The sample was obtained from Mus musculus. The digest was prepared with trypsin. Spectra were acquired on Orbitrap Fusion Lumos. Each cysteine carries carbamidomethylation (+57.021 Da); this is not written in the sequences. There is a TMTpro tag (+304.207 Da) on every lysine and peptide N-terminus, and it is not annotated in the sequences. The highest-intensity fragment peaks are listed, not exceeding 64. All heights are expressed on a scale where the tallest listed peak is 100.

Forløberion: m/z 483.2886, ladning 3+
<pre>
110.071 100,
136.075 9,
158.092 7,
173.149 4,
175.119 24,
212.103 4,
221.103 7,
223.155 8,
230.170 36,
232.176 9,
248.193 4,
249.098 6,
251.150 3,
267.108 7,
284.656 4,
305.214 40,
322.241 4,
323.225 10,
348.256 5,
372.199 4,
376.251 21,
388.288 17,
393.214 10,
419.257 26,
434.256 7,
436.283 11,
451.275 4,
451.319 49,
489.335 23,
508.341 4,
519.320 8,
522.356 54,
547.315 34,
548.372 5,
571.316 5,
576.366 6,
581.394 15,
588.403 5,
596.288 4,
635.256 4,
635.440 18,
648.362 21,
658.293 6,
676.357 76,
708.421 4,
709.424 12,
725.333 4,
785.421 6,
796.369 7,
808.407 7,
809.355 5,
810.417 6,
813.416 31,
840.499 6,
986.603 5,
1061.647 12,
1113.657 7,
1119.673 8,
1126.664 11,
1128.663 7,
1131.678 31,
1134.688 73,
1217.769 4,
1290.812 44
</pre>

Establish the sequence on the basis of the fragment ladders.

Precursor neutral mass is 1446.844 Da (m/z 483.2886, charge state 3+).

The y ladder begins at 19.018 (water plus a proton) and is read from the C-terminus:
y1 451.319: +432.301 = K(+304.21)
y2 522.356: +71.037 = A
y3 635.440: +113.084 = L/I
The whole peptide (MH+) lies 812.41 above the last y ion, matching a gap, left open

Stepping through the b ions from the N-terminus, beginning from a proton (1.007):
b1 419.257: +418.250 = N with the terminal +304.21
b2 547.315: +128.058 = Q
b3 676.357: +129.042 = E
b4 813.416: +137.059 = H
From the end of the b ladder to the whole peptide (MH+, less water): 616.42 = a gap, left open

Answer: the peptide is NQEHIAK, with calculated mass 1446.844 Da. The masses do not tell L from I, so that choice is not read from the ladders.

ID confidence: 0.99
Peak assignments: imm H = 110.071; int HI-CO = 223.155; int EH-H2O = 249.098; int HI = 251.150; int EH = 267.108; cleaved tag = 305.214; b1 = 419.257; y5^2 = 451.275; y1 = 451.319; a2 = 519.320; y2 = 522.356; b2 = 547.315; y3 = 635.440; a3 = 648.362; b3 = 676.357; a4 = 785.421; b4 = 813.416